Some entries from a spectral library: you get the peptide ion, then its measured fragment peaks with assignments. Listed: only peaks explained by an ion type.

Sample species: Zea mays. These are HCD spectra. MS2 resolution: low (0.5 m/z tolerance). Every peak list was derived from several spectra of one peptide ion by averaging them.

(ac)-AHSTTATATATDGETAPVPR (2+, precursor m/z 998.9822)
251.14 (85) "b2"
255.26 (15) "y2-NH3"
272.21 (29) "y2"
310.22 (18) "a3"
421.27 (64) "b4-H2O"
439.29 (24) "b4"
468.36 (41) "y4"
478.32 (10) "b10²⁺"
539.43 (20) "y5"
540.40 (27) "b5"
557.28 (5) "y11²⁺"
593.34 (69) "b6-H2O"
611.40 (20) "b6"
640.46 (28) "y6"
694.36 (54) "b7-H2O"
712.41 (20) "b7"
765.39 (30) "b8-H2O"
783.48 (12) "b8"
826.54 (100) "y8"
827.57 (31) "y8 M+1"
866.55 (19) "b9-H2O"
884.49 (13) "b9"
933.69 (18) "y19-H2O²⁺"
937.50 (11) "b10-H2O"
941.56 (19) "y9"
942.66 (32) "y19²⁺"
990.24 (60) "parent-H2O²⁺"
1042.60 (38) "y10"
1043.56 (16) "y10 M+1"
1113.63 (59) "y11"
1114.71 (17) "y11 M+1"
1171.59 (9) "b12"
1214.67 (87) "y12"
1215.66 (45) "y12 M+1"
1267.76 (7) "y13-H2O"
1285.73 (75) "y13"
1286.71 (42) "y13 M+1"
1368.83 (10) "y14-H2O"
1386.75 (95) "y14"
1387.77 (52) "y14 M+1"
1457.82 (66) "y15"
1458.83 (35) "y15 M+1"
1540.88 (9) "y16-H2O"
1558.86 (58) "y16"
1559.88 (32) "y16 M+1"
1641.98 (8) "y17-H2O"
1659.91 (37) "y17"
1660.92 (24) "y17 M+1"
1729.03 (7) "y18-H2O"
1746.92 (36) "y18"
1747.93 (27) "y18 M+1"
Assignment confidence: 99%